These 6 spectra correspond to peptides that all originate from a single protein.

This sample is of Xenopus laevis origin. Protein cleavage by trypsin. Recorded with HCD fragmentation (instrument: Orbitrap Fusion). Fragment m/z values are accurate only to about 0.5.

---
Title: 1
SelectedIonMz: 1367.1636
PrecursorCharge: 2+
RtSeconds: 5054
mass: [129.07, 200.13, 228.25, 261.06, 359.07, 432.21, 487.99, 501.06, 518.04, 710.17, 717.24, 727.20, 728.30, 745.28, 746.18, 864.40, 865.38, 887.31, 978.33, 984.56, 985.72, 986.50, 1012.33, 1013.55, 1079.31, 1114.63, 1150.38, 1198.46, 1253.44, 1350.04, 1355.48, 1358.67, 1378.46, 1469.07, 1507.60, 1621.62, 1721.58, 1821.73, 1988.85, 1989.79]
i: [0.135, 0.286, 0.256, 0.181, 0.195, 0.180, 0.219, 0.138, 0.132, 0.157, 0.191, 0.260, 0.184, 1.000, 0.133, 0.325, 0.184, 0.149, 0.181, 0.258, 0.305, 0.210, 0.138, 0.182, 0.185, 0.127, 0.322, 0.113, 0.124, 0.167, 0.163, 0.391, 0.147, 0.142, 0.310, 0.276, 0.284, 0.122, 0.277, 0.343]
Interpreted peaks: 432.21 y3 | 710.17 y5 | 864.40 y7 | 978.33 y8 | 1079.31 y9 | 1150.38 y10 | 1378.46 y12 | 1507.60 y13 | 1721.58 y15 | 1988.85 y18 | 1253.44 y22 2+ | 228.25 b2 | 359.07 b3 | 487.99 b4 | 745.28 b6 | 1012.33 b9 | 1355.48 b12 | 1114.63 y20-H2O 2+ | 727.20 b6-H2O | 200.13 a2 | 717.24 a6 | 984.56 a9 | 1198.46 a11 | 746.18 b6 isotope | 865.38 y7 isotope | 1989.79 y18 isotope
Call: NIMEKEPAVTIEIDATNPGYDAWR (confidence 99%)

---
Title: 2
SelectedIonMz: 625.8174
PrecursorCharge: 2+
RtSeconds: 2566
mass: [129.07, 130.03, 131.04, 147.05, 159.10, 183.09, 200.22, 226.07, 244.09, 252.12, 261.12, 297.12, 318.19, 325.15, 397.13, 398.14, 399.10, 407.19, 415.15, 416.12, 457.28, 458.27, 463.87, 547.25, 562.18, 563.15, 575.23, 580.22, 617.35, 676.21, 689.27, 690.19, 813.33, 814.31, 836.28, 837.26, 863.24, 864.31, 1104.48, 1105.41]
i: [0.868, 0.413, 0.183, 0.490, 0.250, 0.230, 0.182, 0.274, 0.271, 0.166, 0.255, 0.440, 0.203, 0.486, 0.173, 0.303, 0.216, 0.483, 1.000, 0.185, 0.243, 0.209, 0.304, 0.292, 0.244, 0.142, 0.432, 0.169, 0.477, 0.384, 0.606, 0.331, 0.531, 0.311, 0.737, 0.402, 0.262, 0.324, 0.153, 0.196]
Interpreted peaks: 147.05 y1 | 261.12 y2 | 318.19 y3 | 415.15 y4 | 562.18 y5 | 676.21 y6 | 813.33 y7 | 407.19 y7 2+ | 463.87 y8 2+ | 226.07 b2 | 325.15 b3 | 575.23 b5 | 689.27 b6 | 836.28 b7 | 1104.48 b10 | 129.07 y1-H2O | 244.09 y2-NH3 | 397.13 y4-H2O | 297.12 a3 | 547.25 a5 | 416.12 y4 isotope | 690.19 b6 isotope | 814.31 y7 isotope | 837.26 b7 isotope
Call: (-17.03)-QNVLHNFPGNK (confidence 99%)

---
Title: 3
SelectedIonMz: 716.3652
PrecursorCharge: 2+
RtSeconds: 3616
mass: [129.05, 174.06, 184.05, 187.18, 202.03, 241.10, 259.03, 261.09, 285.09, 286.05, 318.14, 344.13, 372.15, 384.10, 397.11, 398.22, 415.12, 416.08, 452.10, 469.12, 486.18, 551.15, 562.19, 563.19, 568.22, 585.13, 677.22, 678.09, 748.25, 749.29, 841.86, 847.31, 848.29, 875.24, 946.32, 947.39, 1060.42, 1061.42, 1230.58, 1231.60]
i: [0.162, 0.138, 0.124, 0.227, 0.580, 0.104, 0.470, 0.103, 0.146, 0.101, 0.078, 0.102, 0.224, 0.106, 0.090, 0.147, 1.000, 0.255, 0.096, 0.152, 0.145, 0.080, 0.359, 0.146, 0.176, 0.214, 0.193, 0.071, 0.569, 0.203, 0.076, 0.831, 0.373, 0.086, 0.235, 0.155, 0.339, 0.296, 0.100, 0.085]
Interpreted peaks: 261.09 y2 | 318.14 y3 | 415.12 y4 | 562.19 y5 | 677.22 y6 | 748.25 y7 | 847.31 y8 | 946.32 y9 | 1060.42 y10 | 1230.58 y12 | 202.03 b2 | 259.03 b3 | 372.15 b4 | 486.18 b5 | 585.13 b6 | 129.05 y1-H2O | 397.11 y4-H2O | 184.05 b2-H2O | 241.10 b3-H2O | 469.12 b5-NH3 | 568.22 b6-NH3 | 174.06 a2 | 344.13 a4 | 416.08 y4 isotope | 563.19 y5 isotope | 678.09 y6 isotope | 749.29 y7 isotope | 848.29 y8 isotope | 947.39 y9 isotope | 1231.60 y12 isotope
Call: NSGLNVVADFPGNK (confidence 99%)

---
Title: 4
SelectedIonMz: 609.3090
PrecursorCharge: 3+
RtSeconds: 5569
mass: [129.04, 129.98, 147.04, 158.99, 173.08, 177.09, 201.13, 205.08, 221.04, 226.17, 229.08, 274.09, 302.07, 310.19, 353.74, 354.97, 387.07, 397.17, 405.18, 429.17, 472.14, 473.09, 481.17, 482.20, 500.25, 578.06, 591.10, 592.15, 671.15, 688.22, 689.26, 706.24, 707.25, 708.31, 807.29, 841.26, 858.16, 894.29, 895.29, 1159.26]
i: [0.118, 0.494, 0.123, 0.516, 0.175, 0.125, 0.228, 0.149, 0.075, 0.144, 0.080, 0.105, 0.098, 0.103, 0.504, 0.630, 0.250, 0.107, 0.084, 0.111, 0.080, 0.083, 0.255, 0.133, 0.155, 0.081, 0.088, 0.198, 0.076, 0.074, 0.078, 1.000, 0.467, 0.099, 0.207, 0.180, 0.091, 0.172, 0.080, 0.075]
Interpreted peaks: 147.04 y1 | 310.19 y2 | 481.17 y4 | 706.24 y6 | 353.74 y6 2+ | 807.29 y7 | 894.29 y8 | 205.08 b2 | 405.18 b4 | 129.04 y1-H2O | 129.98 y1-NH3 | 592.15 y5-NH3 | 688.22 y6-H2O | 689.26 y6-NH3 | 387.07 b4-H2O | 500.25 b5-H2O | 177.09 a2 | 158.99 W immonium | 707.25 y6 isotope | 895.29 y8 isotope
Call: FGISILDWSTPQGNYK (confidence 99%)

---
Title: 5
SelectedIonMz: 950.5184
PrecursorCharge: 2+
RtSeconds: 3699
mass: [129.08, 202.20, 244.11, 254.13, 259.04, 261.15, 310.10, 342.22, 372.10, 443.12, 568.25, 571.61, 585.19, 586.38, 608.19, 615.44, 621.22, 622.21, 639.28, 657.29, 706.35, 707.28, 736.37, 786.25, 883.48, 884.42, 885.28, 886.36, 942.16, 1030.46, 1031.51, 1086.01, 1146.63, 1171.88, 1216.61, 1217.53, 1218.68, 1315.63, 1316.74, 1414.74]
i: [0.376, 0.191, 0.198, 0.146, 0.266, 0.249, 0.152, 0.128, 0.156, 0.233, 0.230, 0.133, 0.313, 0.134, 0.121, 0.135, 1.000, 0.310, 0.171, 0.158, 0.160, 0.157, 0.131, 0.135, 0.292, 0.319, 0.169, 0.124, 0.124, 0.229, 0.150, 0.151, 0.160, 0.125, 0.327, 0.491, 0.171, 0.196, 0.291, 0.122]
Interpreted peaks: 261.15 y2 | 615.44 y5 | 883.48 y8 | 1030.46 y9 | 1216.61 y11 | 1315.63 y12 | 1414.74 y13 | 202.20 b2 | 259.04 b3 | 372.10 b4 | 585.19 b6 | 129.08 y1-H2O | 244.11 y2-NH3 | 884.42 y17-H2O 2+ | 568.25 b6-NH3 | 586.38 b6 isotope | 1031.51 y9 isotope
Call: NSGLNVVADFPGNKILNK (confidence 99%)

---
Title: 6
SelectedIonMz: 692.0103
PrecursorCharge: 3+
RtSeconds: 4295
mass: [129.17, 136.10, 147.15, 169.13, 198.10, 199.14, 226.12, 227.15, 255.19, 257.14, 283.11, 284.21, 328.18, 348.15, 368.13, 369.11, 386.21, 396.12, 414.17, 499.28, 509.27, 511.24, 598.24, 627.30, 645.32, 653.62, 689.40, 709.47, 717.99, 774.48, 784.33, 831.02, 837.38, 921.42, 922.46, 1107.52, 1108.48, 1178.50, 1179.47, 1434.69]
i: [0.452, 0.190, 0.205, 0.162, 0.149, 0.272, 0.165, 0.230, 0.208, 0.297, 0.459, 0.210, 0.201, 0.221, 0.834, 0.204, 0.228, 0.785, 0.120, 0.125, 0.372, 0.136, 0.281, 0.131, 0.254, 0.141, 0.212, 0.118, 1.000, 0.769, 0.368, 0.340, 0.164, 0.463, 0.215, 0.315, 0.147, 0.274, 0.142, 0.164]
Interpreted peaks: 147.15 y1 | 348.15 y3 | 511.24 y4 | 598.24 y5 | 784.33 y6 | 921.42 y7 | 1107.52 y8 | 1178.50 y9 | 653.62 y10 2+ | 689.40 y11 2+ | 1434.69 y12 | 717.99 y12 2+ | 774.48 y13 2+ | 831.02 y14 2+ | 414.17 b5 | 129.17 y1-H2O | 169.13 b2-H2O | 226.12 b3-H2O | 283.11 b4-H2O | 396.12 b5-H2O | 509.27 b6-H2O | 386.21 a5 | 499.28 a6 | 136.10 Y immonium | 922.46 y7 isotope | 1108.48 y8 isotope | 1179.47 y9 isotope
Call: EGGGLLIGAQAWHWSYSNK (confidence 99%)

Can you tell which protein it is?
TRPM8 channel-associated factor homolog (LOC108711268, A0A1L8GZZ1).

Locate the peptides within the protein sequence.
EGGGLLIGAQAWHWSYSNK (143-161), QNVLHNFPGNK (162-172), NSGLNVVADFPGNK (364-377), NSGLNVVADFPGNKILNK (364-381), FGISILDWSTPQGNYK (382-397), NIMEKEPAVTIEIDATNPGYDAWR (506-529).

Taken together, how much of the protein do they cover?
10% coverage, from 88 of 904 residues.